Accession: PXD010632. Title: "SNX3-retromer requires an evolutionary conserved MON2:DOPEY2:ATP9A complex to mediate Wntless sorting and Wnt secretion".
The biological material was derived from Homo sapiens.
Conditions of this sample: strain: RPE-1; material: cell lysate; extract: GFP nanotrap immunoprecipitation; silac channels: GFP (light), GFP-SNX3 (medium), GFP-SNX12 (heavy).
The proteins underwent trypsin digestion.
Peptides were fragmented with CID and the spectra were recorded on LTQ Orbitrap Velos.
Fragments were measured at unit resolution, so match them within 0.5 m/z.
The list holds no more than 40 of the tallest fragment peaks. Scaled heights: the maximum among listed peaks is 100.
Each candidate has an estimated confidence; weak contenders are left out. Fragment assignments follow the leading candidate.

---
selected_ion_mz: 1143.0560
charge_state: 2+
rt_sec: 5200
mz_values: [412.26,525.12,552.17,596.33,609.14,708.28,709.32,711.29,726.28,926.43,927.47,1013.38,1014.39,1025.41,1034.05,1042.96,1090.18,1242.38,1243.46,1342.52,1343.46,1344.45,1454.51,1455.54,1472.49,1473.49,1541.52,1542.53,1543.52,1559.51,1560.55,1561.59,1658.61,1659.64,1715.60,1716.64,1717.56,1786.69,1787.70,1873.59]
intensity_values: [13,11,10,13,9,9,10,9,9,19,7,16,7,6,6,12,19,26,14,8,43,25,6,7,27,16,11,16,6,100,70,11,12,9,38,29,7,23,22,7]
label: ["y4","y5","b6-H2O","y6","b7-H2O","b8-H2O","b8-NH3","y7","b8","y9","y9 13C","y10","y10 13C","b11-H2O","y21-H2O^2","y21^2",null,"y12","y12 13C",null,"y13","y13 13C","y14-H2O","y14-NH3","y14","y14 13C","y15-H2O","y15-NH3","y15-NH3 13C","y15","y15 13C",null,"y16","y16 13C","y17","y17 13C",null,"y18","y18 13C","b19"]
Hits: {"EALGQAGVSETDNSSQDALGLSK(+8.01)": 0.99}
Chemical formula: C86[13C]6H153N25[15N]2O40
Calculated monoisotopic mass: 2284.0910 Da
Intensity explained: 94%
Bonds covered: 14 of 22
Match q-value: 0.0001